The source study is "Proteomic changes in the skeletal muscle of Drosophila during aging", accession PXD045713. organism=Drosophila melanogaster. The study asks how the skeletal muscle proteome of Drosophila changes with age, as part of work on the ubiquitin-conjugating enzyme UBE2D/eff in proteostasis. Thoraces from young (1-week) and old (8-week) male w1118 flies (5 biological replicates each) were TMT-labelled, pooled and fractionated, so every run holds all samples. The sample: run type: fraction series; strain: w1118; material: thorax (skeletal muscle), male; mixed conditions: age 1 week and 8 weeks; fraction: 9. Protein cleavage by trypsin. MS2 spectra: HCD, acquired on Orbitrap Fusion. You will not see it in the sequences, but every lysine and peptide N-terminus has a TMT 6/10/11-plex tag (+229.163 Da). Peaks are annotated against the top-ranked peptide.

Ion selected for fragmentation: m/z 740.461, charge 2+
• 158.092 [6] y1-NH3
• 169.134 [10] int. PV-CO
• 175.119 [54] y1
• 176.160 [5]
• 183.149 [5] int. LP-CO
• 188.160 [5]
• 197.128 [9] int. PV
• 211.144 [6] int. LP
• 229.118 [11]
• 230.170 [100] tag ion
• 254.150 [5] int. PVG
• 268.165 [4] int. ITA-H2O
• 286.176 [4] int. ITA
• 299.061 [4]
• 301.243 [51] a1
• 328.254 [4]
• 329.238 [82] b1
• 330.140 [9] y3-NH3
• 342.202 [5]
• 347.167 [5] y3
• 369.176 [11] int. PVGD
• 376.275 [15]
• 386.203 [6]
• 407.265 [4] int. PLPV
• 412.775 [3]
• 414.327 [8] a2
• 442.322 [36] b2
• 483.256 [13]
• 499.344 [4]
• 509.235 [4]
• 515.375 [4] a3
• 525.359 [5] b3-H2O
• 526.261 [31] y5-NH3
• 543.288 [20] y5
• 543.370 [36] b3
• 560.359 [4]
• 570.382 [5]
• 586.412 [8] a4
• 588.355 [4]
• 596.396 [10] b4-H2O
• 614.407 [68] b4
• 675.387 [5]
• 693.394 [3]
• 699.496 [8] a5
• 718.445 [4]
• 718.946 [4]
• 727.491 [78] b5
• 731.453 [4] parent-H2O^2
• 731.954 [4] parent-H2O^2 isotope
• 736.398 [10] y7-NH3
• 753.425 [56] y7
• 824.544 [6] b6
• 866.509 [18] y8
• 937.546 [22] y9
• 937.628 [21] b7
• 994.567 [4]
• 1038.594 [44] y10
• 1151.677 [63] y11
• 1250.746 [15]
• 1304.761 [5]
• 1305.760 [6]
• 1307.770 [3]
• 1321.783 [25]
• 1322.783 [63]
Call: VITALPLPVGDR, probability 99%
Mods: only the fixed ones
Calculated mass: 1478.9024 Da
Intensity explained: 80%
Cleavages seen: 9 of 11
Source protein: Apolipoprotein lipid transfer particle (Apoltp, Q7KTG2)
Protein positions: 2603-2614
Protein's organism: Drosophila melanogaster